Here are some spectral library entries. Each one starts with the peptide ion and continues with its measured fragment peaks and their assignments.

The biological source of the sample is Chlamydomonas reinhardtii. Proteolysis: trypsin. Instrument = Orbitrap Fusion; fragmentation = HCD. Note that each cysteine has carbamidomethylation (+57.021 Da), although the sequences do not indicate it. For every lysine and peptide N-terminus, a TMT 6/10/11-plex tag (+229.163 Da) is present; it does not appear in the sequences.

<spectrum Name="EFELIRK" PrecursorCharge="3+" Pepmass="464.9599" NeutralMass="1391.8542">
<data>
<p x="102.055" ab="0.02" annotation="imm E"/>
<p x="110.071" ab="0.02"/>
<p x="120.081" ab="0.03" annotation="imm F"/>
<p x="133.061" ab="0.07"/>
<p x="158.118" ab="0.03"/>
<p x="159.113" ab="0.01"/>
<p x="175.119" ab="0.04"/>
<p x="183.149" ab="0.02"/>
<p x="188.161" ab="0.01"/>
<p x="197.129" ab="0.01"/>
<p x="199.181" ab="0.01"/>
<p x="202.084" ab="0.02"/>
<p x="203.067" ab="0.04"/>
<p x="211.144" ab="0.01"/>
<p x="220.093" ab="0.06"/>
<p x="223.065" ab="0.01"/>
<p x="229.171" ab="0.01"/>
<p x="230.171" ab="0.37" annotation="tag ion"/>
<p x="248.180" ab="0.02"/>
<p x="258.180" ab="0.02" annotation="y2-NH3++"/>
<p x="266.692" ab="0.01" annotation="y2++"/>
<p x="277.118" ab="0.01"/>
<p x="313.245" ab="0.02"/>
<p x="314.722" ab="0.03" annotation="y3-NH3++"/>
<p x="329.237" ab="0.01"/>
<p x="330.272" ab="0.01"/>
<p x="331.218" ab="0.02" annotation="a1"/>
<p x="343.016" ab="0.01"/>
<p x="347.169" ab="0.01"/>
<p x="359.031" ab="0.02"/>
<p x="359.212" ab="0.07" annotation="b1"/>
<p x="360.029" ab="0.03"/>
<p x="361.027" ab="0.12"/>
<p x="371.264" ab="0.02" annotation="y4-NH3++"/>
<p x="372.280" ab="0.02"/>
<p x="376.277" ab="0.20" annotation="y1"/>
<p x="379.777" ab="0.16" annotation="y4++"/>
<p x="400.277" ab="0.08"/>
<p x="401.285" ab="0.03"/>
<p x="421.291" ab="0.07"/>
<p x="431.088" ab="0.04"/>
<p x="433.299" ab="0.05"/>
<p x="443.801" ab="0.03"/>
<p x="445.275" ab="0.01"/>
<p x="450.955" ab="0.01"/>
<p x="457.299" ab="0.04"/>
<p x="471.354" ab="0.04"/>
<p x="473.331" ab="0.02"/>
<p x="478.286" ab="0.02" annotation="a2"/>
<p x="490.364" ab="0.01"/>
<p x="498.341" ab="0.01"/>
<p x="499.346" ab="0.28"/>
<p x="506.282" ab="0.12" annotation="b2"/>
<p x="509.304" ab="0.05" annotation="b6++"/>
<p x="513.360" ab="0.01"/>
<p x="515.353" ab="0.23" annotation="y2-NH3"/>
<p x="517.834" ab="0.11" annotation="y6++"/>
<p x="518.307" ab="0.60"/>
<p x="523.820" ab="0.01"/>
<p x="558.306" ab="0.02"/>
<p x="570.383" ab="0.07"/>
<p x="571.256" ab="0.01"/>
<p x="580.369" ab="0.03"/>
<p x="582.354" ab="0.09"/>
<p x="592.358" ab="0.02"/>
<p x="596.396" ab="0.02"/>
<p x="601.432" ab="0.02"/>
<p x="607.332" ab="0.06" annotation="a3"/>
<p x="609.360" ab="0.07"/>
<p x="609.861" ab="0.09"/>
<p x="617.874" ab="0.04"/>
<p x="618.372" ab="1.00"/>
<p x="628.437" ab="0.13" annotation="y3-NH3"/>
<p x="632.370" ab="0.05"/>
<p x="634.337" ab="0.01"/>
<p x="635.326" ab="0.40" annotation="b3"/>
<p x="642.413" ab="0.01"/>
<p x="644.348" ab="0.03"/>
<p x="646.884" ab="0.02"/>
<p x="648.893" ab="0.01"/>
<p x="671.394" ab="0.02"/>
<p x="677.397" ab="0.01"/>
<p x="681.490" ab="0.03"/>
<p x="683.470" ab="0.05"/>
<p x="709.484" ab="0.07"/>
<p x="720.418" ab="0.02" annotation="a4"/>
<p x="730.400" ab="0.01" annotation="b4-H2O"/>
<p x="741.523" ab="0.03" annotation="y4-NH3"/>
<p x="748.412" ab="0.21" annotation="b4"/>
<p x="773.405" ab="0.02"/>
<p x="774.398" ab="0.02"/>
<p x="796.522" ab="0.01"/>
<p x="860.480" ab="0.01"/>
<p x="861.495" ab="0.04" annotation="b5"/>
<p x="877.534" ab="0.02"/>
<p x="878.484" ab="0.05"/>
<p x="1060.588" ab="0.01"/>
<p x="1078.608" ab="0.10"/>
<p x="1082.634" ab="0.03"/>
<p x="1106.604" ab="0.01"/>
</data>
</spectrum>
Probability: 0.99

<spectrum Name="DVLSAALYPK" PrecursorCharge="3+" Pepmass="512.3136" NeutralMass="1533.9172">
<data>
<p x="119.049" ab="0.01"/>
<p x="120.081" ab="0.07"/>
<p x="136.076" ab="0.36" annotation="imm Y"/>
<p x="173.092" ab="0.02"/>
<p x="173.475" ab="0.02"/>
<p x="177.103" ab="0.02"/>
<p x="190.119" ab="0.02"/>
<p x="205.098" ab="0.01"/>
<p x="230.170" ab="0.06" annotation="tag ion"/>
<p x="237.168" ab="0.21" annotation="y2++"/>
<p x="249.160" ab="0.02"/>
<p x="266.160" ab="0.02"/>
<p x="313.689" ab="0.03"/>
<p x="318.699" ab="0.02" annotation="y3++"/>
<p x="319.207" ab="0.02"/>
<p x="320.161" ab="0.02"/>
<p x="345.197" ab="0.02" annotation="b1"/>
<p x="349.208" ab="0.10"/>
<p x="358.213" ab="0.02"/>
<p x="375.272" ab="0.03"/>
<p x="376.276" ab="0.23" annotation="y1"/>
<p x="393.733" ab="0.02"/>
<p x="416.270" ab="0.01" annotation="a2"/>
<p x="434.260" ab="0.06"/>
<p x="444.265" ab="0.05" annotation="b2"/>
<p x="472.327" ab="0.03"/>
<p x="473.329" ab="1.00" annotation="y2"/>
<p x="488.357" ab="0.01"/>
<p x="490.790" ab="0.01"/>
<p x="491.294" ab="0.01"/>
<p x="531.316" ab="0.01"/>
<p x="557.351" ab="0.07" annotation="b3"/>
<p x="585.371" ab="0.01"/>
<p x="602.395" ab="0.05"/>
<p x="618.386" ab="0.01" annotation="y3-H2O"/>
<p x="626.372" ab="0.12" annotation="b4-H2O"/>
<p x="630.383" ab="0.06"/>
<p x="636.393" ab="0.14" annotation="y3"/>
<p x="644.383" ab="0.12" annotation="b4"/>
<p x="687.407" ab="0.15"/>
<p x="697.411" ab="0.05" annotation="b5-H2O"/>
<p x="714.427" ab="0.01"/>
<p x="715.420" ab="0.34" annotation="b5"/>
<p x="749.478" ab="0.02" annotation="y4"/>
<p x="758.462" ab="0.04" annotation="a6"/>
<p x="768.451" ab="0.01" annotation="b6-H2O"/>
<p x="785.460" ab="0.02"/>
<p x="786.457" ab="0.75" annotation="b6"/>
<p x="806.477" ab="0.03"/>
<p x="834.477" ab="0.02"/>
<p x="851.503" ab="0.01"/>
<p x="871.547" ab="0.02" annotation="a7"/>
<p x="899.542" ab="0.28" annotation="b7"/>
<p x="1062.616" ab="0.01"/>
</data>
</spectrum>
Probability: 0.99

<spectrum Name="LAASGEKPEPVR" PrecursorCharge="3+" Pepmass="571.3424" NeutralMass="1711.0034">
<data>
<p x="116.071" ab="0.01"/>
<p x="142.831" ab="0.01"/>
<p x="142.915" ab="0.01"/>
<p x="158.092" ab="0.02" annotation="y1-NH3"/>
<p x="169.134" ab="0.03" annotation="int(PV-CO)"/>
<p x="173.150" ab="0.02"/>
<p x="173.466" ab="0.04"/>
<p x="175.119" ab="0.26" annotation="y1"/>
<p x="176.160" ab="0.02"/>
<p x="186.153" ab="0.01"/>
<p x="188.160" ab="0.02"/>
<p x="197.128" ab="0.02" annotation="int(PV)"/>
<p x="227.103" ab="0.03" annotation="int(PE)"/>
<p x="230.171" ab="0.28" annotation="tag ion"/>
<p x="257.161" ab="0.02" annotation="y2-NH3"/>
<p x="315.260" ab="0.06" annotation="a1"/>
<p x="330.274" ab="0.01"/>
<p x="343.255" ab="0.11" annotation="b1"/>
<p x="354.214" ab="0.11" annotation="y3-NH3"/>
<p x="371.240" ab="0.25" annotation="y3"/>
<p x="376.276" ab="0.03"/>
<p x="386.298" ab="0.01" annotation="a2"/>
<p x="414.292" ab="0.06" annotation="b2"/>
<p x="477.801" ab="0.13" annotation="y6++"/>
<p x="485.329" ab="0.05" annotation="b3"/>
<p x="544.349" ab="0.05"/>
<p x="552.328" ab="0.02"/>
<p x="556.340" ab="0.01"/>
<p x="556.997" ab="0.02"/>
<p x="557.849" ab="0.01"/>
<p x="558.346" ab="0.32" annotation="b7++"/>
<p x="561.340" ab="0.02"/>
<p x="563.307" ab="0.01"/>
<p x="565.345" ab="0.05" annotation="precursor-H2O+++"/>
<p x="566.006" ab="0.03"/>
<p x="580.311" ab="0.02" annotation="y5-NH3"/>
<p x="584.365" ab="0.01" annotation="int(EKP)"/>
<p x="597.336" ab="0.11" annotation="y5"/>
<p x="606.874" ab="0.02" annotation="b8++"/>
<p x="614.353" ab="0.04" annotation="y9++"/>
<p x="629.382" ab="0.03" annotation="b5"/>
<p x="649.870" ab="0.07" annotation="y10++"/>
<p x="657.397" ab="0.09"/>
<p x="670.890" ab="0.02"/>
<p x="671.258" ab="0.01"/>
<p x="671.394" ab="0.46" annotation="b9++"/>
<p x="671.530" ab="0.01"/>
<p x="685.387" ab="0.20" annotation="y11++"/>
<p x="719.922" ab="0.08" annotation="b10++"/>
<p x="720.915" ab="0.01"/>
<p x="730.429" ab="0.02" annotation="a6"/>
<p x="733.430" ab="0.01"/>
<p x="741.931" ab="0.12"/>
<p x="742.430" ab="0.13"/>
<p x="755.456" ab="0.12"/>
<p x="758.426" ab="0.10" annotation="b6"/>
<p x="768.943" ab="0.07"/>
<p x="769.450" ab="0.24" annotation="b11++"/>
<p x="769.617" ab="0.01"/>
<p x="771.439" ab="0.02"/>
<p x="773.447" ab="0.01"/>
<p x="775.451" ab="0.02"/>
<p x="777.446" ab="0.03"/>
<p x="777.946" ab="1.00"/>
<p x="778.117" ab="0.01"/>
<p x="791.947" ab="0.03"/>
<p x="793.953" ab="0.03"/>
<p x="798.465" ab="0.01"/>
<p x="806.455" ab="0.01"/>
<p x="928.478" ab="0.01"/>
<p x="958.566" ab="0.04"/>
<p x="959.552" ab="0.02"/>
<p x="961.564" ab="0.02"/>
<p x="985.508" ab="0.04"/>
<p x="987.511" ab="0.03"/>
<p x="999.526" ab="0.02"/>
<p x="1070.571" ab="0.01"/>
<p x="1071.561" ab="0.01"/>
<p x="1140.659" ab="0.01" annotation="y8"/>
<p x="1141.618" ab="0.02"/>
<p x="1156.676" ab="0.01"/>
<p x="1184.651" ab="0.05"/>
<p x="1187.647" ab="0.02"/>
<p x="1212.636" ab="0.03"/>
<p x="1214.628" ab="0.01"/>
<p x="1215.636" ab="0.02"/>
<p x="1227.694" ab="0.02" annotation="y9"/>
<p x="1228.674" ab="0.01"/>
<p x="1298.731" ab="0.01" annotation="y10"/>
<p x="1325.730" ab="0.01"/>
<p x="1326.715" ab="0.02"/>
<p x="1328.748" ab="0.01"/>
<p x="1352.764" ab="0.01"/>
<p x="1353.793" ab="0.01"/>
<p x="1369.749" ab="0.01"/>
<p x="1380.737" ab="0.01"/>
<p x="1381.762" ab="0.02"/>
<p x="1397.759" ab="0.08"/>
<p x="1402.779" ab="0.01"/>
<p x="1403.784" ab="0.04"/>
</data>
</spectrum>
Probability: 0.99